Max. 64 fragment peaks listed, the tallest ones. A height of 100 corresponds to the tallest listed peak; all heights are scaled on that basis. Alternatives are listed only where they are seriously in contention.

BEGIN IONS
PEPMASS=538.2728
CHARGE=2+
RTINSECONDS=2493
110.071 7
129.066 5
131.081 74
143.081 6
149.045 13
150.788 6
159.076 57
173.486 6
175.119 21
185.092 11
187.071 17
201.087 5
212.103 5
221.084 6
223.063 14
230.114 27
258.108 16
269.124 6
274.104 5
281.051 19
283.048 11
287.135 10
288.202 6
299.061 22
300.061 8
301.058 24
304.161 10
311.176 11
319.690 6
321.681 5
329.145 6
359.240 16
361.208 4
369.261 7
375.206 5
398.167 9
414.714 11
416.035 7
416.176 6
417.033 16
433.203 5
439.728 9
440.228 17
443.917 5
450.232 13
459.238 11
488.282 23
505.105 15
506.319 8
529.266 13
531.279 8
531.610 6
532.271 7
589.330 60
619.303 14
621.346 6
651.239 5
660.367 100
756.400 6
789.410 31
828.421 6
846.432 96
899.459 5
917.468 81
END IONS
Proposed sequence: SAAGEATEALR
Probability correct: 99%
Mods: none
Chemical formula: C43H74N14O18
Precursor error: +0.5 ppm
Bond coverage: 9 of 10
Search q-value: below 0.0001
From protein: acetyl-CoA carboxytransferase (CHLRE_12g519100v5, A8J646)
Species: Chlamydomonas reinhardtii
Order not shown by the fragments: S1-A2
Matched peaks: 175.119 y1 | 288.202 y2 | 359.240 y3 | 488.282 y4 | 589.330 y5 | 660.367 y6 | 789.410 y7 | 846.432 y8 | 917.468 y9 | 459.238 y9++ | 159.076 b2 | 230.114 b3 | 287.135 b4 | 416.176 b5 | 321.681 y6-H2O++ | 828.421 y8-H2O | 414.714 y8-H2O++ | 899.459 y9-H2O | 450.232 y9-H2O++ | 212.103 b3-H2O | 269.124 b4-H2O | 398.167 b5-H2O | 131.081 a2 | 529.266 p-H2O++ | 129.066 int(AG) | 143.081 int(AA) | 187.071 int(GE) | 201.087 int(EA) | 258.108 int(AGE) | 329.145 int(AAGE)

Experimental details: The sample was sourced from Chlamydomonas reinhardtii. The sample: material: soluble secretome of mating gametes; extract: SDS-PAGE gel slice, tryptic digest. The proteins had been digested by trypsin. Tandem mass spectra were obtained on Orbitrap Fusion.